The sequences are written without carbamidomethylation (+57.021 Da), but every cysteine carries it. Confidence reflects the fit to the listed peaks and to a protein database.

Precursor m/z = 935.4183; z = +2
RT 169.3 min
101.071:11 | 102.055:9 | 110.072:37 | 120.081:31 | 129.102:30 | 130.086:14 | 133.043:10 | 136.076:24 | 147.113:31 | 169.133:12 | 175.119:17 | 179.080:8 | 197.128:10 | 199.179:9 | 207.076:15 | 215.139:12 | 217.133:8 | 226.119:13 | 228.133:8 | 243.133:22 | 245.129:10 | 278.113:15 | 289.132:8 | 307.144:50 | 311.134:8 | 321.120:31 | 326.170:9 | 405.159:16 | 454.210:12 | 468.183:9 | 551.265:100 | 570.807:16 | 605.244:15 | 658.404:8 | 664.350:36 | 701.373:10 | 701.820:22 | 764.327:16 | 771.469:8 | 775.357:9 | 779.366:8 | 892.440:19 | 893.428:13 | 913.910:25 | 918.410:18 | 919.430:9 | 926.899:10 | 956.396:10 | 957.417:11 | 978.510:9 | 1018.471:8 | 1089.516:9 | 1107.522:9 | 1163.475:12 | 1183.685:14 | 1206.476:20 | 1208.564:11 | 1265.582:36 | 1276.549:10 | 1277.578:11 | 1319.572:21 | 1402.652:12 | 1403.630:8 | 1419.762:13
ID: [+43.0058]-YNFHGTAEQDLPFCK (confidence 99%)
PTMs: carbamylation on the N-terminus | Theoretical neutral mass: 1868.8152 Da | Share of listed intensity explained: 66% | Taxon: Homo sapiens | Precursor neutral mass: 1868.822 Da | Order taken from the database: A7-Q9
Fragment ions: y4 = 551.265, y2 = 307.144, immonium H = 110.072, y11 = 1265.582, y5 = 664.350, b2 = 321.120, immonium F = 120.081, y1 = 147.113, y1-18 = 129.102, immonium Y = 136.076, y12^2+ = 701.820, b11 = 1319.572, b10 = 1206.476, internal PFC = 405.159, b4 = 605.244, b1 = 207.076, y1-17 = 130.086, y3 = 454.210, y12 = 1402.652, immonium Q = 101.071, y10 = 1208.564, internal PF = 245.129, immonium C(cam) = 133.043, parent-17^2+ = 926.899, y9 = 1107.522, internal DLP = 326.170, immonium E = 102.055, b3 = 468.183, y13^2+ = 775.357, y9-18 = 1089.516, y6 = 779.366, a1 = 179.080, internal PF-28 = 217.133, y2-18 = 289.132, y8-18 = 1018.471

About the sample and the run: The sample is from Homo sapiens. The sample: material: cell line; strain: KURAMOCHI. The proteins had been digested by trypsin. The peptide ions were fragmented by HCD.